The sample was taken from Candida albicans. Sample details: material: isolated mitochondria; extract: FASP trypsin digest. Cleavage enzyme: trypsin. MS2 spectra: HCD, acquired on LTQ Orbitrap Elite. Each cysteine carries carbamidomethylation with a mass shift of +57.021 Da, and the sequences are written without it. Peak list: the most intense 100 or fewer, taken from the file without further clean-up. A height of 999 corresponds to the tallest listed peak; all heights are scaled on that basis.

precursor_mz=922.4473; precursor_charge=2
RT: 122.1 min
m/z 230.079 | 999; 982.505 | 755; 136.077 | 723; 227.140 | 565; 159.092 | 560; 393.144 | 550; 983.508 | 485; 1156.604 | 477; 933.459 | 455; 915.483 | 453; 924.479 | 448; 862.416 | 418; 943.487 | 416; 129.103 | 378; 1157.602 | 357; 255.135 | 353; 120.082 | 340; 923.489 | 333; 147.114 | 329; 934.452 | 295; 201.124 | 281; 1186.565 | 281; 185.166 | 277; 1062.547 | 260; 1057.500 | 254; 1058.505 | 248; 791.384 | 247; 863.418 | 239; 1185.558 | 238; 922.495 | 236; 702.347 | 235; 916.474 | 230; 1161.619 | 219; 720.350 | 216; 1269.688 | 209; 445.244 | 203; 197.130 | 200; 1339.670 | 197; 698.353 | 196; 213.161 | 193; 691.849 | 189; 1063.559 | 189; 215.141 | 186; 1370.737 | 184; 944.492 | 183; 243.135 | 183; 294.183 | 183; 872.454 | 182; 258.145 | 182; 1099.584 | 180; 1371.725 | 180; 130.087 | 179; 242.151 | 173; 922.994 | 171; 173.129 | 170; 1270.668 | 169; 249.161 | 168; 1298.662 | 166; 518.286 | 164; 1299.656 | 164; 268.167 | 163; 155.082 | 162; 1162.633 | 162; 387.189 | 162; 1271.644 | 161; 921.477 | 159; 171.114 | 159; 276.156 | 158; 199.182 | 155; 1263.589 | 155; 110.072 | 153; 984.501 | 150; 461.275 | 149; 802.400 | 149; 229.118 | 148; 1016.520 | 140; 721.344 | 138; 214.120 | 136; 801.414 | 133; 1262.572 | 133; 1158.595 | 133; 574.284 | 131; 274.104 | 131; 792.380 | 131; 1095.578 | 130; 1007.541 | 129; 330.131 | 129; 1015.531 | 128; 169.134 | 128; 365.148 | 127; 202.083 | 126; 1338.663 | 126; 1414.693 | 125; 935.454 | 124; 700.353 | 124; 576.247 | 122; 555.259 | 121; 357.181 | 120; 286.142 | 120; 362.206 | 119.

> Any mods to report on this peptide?
No, nothing to report.

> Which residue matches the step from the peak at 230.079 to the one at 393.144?
They sit 163.065 apart, and that matches tyrosine (Y) (residue mass 163.063).

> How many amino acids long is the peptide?
Length: 15 residues.

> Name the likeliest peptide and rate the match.
1) DNYLENLPNNSYIFK | 99%

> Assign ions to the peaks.
| m/z | ion |
|---|---|
| 147.114 | y1+ |
| 294.183 | y2+ |
| 982.505 | y8+ |
| 1095.578 | y9+ |
| 1338.663 | y11+ |
| 230.079 | b2+ |
| 393.144 | b3+ |
| 129.103 | y1-H2O+ |
| 130.087 | y1-NH3+ |
| 202.083 | a2+ |
| 365.148 | a3+ |
| 357.181 | internal LEN |
| 576.247 | internal PNNSY |
| 120.082 | immonium F |
| 136.077 | immonium Y |
| 983.508 | y8+ 13C |
| 1339.670 | y11+ 13C |

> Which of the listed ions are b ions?
b2 and b3.